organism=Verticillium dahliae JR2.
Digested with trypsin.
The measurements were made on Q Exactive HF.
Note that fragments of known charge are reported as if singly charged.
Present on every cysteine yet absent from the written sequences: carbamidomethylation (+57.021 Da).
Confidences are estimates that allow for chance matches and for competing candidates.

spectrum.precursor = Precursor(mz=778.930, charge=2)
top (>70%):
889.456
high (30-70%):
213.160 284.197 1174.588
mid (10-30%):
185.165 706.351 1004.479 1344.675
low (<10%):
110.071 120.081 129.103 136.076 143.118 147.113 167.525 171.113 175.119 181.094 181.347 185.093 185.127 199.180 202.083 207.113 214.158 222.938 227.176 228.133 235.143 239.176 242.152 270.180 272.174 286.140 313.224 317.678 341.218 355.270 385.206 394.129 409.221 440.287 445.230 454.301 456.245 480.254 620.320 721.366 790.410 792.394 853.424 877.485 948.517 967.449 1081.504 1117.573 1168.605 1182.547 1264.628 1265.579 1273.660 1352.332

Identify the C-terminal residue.
Arginine (R).

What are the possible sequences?
VIAVGLDPATCSVVR (confidence 99%)

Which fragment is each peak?
889.456 y8
284.197 b3
1174.588 y11
213.160 b2
185.165 a2
1004.479 y9
1273.660 y12
143.118 internal-AV-CO
1117.573 y10
171.113 internal-AV
175.119 y1
341.218 internal-IAVG
270.180 internal-VGL
286.140 internal-GLD
228.133 internal-AVG
385.206 internal-VGLD
721.366 y6
445.230 y8^2
440.287 b5
792.394 y7
620.320 y5
185.127 internal-IA

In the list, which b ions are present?
b2, b3 and b5.

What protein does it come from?
Uncharacterized protein (VDGE_04001, A0A366NUD6), residues 330 to 344 (not unique: other genes encoding it, 1).